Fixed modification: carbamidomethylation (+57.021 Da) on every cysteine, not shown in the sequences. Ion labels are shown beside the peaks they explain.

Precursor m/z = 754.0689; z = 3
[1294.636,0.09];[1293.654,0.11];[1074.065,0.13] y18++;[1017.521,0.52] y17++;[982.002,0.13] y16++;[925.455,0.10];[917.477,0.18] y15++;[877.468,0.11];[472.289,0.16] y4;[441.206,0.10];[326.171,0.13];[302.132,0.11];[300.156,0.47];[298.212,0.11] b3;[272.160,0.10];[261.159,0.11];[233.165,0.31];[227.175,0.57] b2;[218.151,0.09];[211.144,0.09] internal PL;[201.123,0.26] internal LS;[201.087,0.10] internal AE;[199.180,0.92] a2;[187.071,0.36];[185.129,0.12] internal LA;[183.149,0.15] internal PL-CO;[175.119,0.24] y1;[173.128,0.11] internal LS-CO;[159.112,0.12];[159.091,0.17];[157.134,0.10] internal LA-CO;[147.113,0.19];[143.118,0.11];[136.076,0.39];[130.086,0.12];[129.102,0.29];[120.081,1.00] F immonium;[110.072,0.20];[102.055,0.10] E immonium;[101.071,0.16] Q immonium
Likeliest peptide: ILAEFEMTLERDVLQPLSR
Probability: 90%
Alternatives: -
Elemental formula: C100H166N26O31S | Monoisotopic mass: 2259.1933 Da | Precursor mass error: -3.7 ppm | Cleavages seen: 6 of 18 | Observed mass: 2259.185 Da | Order taken from the database: F5-Q15, P16-S18

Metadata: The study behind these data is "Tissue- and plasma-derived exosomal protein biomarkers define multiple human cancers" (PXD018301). Species in the dataset: Homo sapiens and Mus musculus. The sample: strain: Pan02 (pancreatic cancer cell line); material: exosomes from cell culture supernatant; extract: sequential ultracentrifugation, tryptic digest. The peptides come from proteins digested with trypsin. MS2 fragmentation method: HCD.